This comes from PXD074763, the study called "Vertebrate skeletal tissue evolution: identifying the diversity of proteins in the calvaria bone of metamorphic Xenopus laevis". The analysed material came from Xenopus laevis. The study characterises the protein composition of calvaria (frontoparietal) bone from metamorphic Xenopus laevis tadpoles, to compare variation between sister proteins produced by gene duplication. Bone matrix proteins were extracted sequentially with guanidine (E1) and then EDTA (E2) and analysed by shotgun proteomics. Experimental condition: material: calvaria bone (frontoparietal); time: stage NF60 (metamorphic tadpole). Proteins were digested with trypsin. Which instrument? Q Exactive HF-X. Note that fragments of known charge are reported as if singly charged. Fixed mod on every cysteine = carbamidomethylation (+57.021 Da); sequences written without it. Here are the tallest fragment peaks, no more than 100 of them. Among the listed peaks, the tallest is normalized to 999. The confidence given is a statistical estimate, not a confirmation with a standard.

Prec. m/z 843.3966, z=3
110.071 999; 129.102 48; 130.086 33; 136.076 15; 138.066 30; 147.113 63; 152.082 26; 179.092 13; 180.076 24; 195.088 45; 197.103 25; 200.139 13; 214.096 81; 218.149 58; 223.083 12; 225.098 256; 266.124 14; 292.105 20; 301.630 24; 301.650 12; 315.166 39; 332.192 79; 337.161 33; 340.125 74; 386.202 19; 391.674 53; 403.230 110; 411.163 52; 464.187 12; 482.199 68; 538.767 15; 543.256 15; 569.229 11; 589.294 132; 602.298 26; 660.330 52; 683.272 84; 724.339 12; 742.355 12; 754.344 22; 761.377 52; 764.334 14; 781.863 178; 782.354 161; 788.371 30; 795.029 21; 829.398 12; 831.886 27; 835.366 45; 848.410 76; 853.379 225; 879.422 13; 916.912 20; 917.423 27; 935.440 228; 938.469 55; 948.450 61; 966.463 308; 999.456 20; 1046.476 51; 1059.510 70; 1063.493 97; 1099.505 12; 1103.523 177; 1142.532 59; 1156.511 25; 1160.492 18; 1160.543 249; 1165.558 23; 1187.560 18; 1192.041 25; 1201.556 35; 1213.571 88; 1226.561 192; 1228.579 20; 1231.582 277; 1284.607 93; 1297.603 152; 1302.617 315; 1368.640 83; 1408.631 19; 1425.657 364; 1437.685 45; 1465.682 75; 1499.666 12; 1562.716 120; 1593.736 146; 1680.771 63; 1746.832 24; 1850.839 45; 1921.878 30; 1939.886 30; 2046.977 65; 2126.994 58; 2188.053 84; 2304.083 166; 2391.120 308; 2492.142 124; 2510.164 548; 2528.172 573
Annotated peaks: [(147.113, "y1"), (218.149, "y2"), (332.192, "y3"), (403.230, "y4"), (589.294, "y6"), (660.330, "y7"), (761.377, "y8"), (848.410, "y9"), (935.440, "y10"), (1063.493, "y11"), (1226.561, "y12"), (1297.603, "y13"), (1368.640, "y14"), (1425.657, "y15"), (1562.716, "y16"), (781.863, "y16^2"), (1746.832, "y18"), (2046.977, "y21"), (1059.510, "y22^2"), (2304.083, "y24"), (2391.120, "y25"), (225.098, "b2"), (340.125, "b3"), (411.163, "b4"), (482.199, "b5"), (569.229, "b6"), (683.272, "b7"), (391.674, "b8^2"), (853.379, "b9"), (966.463, "b10"), (1103.523, "b11"), (1160.543, "b12"), (1231.582, "b13"), (1302.617, "b14"), (1465.682, "b15"), (1593.736, "b16"), (1680.771, "b17"), (1939.886, "b20"), (129.102, "y1-18"), (130.086, "y1-17"), (200.139, "y2-18"), (315.166, "y3-17"), (386.202, "y4-17"), (917.423, "y10-18"), (1046.476, "y11-17"), (1408.631, "y15-17"), (829.398, "y17-18^2"), (464.187, "b5-18"), (764.334, "b8-18"), (835.366, "b9-18"), (948.450, "b10-18"), (543.256, "b11-18^2"), (1142.532, "b12-18"), (1213.571, "b13-18"), (1284.607, "b14-18"), (724.339, "b15-18^2"), (788.371, "b16-18^2"), (831.886, "b17-18^2"), (1850.839, "b19-18"), (1921.878, "b20-18"), (197.103, "a2"), (938.469, "a10"), (1437.685, "a15"), (2528.172, "precursor"), (195.088, "int HG"), (266.124, "int HGA"), (337.161, "int HGAA"), (110.071, "imm. H"), (136.076, "imm. Y")]
Sequence: HSDAASNVALHGAAYQSSTAGEANAK [0.99]
Modifications: none
Formula: C104H162N34O40
Precursor mass error: -0.3 ppm
Measured neutral mass: 2527.168 Da
Order not shown by the fragments: G21-E22